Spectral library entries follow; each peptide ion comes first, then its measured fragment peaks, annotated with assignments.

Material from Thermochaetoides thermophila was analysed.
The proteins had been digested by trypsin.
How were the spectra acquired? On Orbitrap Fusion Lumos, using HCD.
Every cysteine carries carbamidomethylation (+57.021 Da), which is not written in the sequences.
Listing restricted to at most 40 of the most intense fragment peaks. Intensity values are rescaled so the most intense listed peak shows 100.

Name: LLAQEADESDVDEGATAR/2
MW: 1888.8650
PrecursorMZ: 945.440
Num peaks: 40
183.076 15
199.180 61 a2
200.103 47 internal-AQ
227.175 73 b2
241.082 8
245.077 9 internal-DE
246.156 10 y2
258.108 19 internal-QE
298.212 19 b3
312.119 16
313.187 14 internal-LAQ
315.239 14
329.146 36 internal-AQE
347.204 17 y3
400.183 6 internal-AQEA
418.241 6 y4
426.271 11 b4
427.146 9
442.230 11 internal-LAQE
475.262 41 y5
555.314 9 b5
604.305 63 y6
719.332 45 y7
787.831 11 y15-H2O++
818.400 50 y8
933.426 40 y9
1020.458 79 y10
1131.491 16 y11-H2O
1149.501 62 y11
1246.518 7 y12-H2O
1247.512 7 y12-NH3
1264.527 94 y12
1317.554 7 y13-H2O
1335.563 100 y13
1446.595 16 y14-H2O
1464.605 72 y14
1575.643 14 y15-NH3
1592.667 11 y15
1663.701 20 y16
1664.704 23 y16 iso1
Certainty: secure, 99%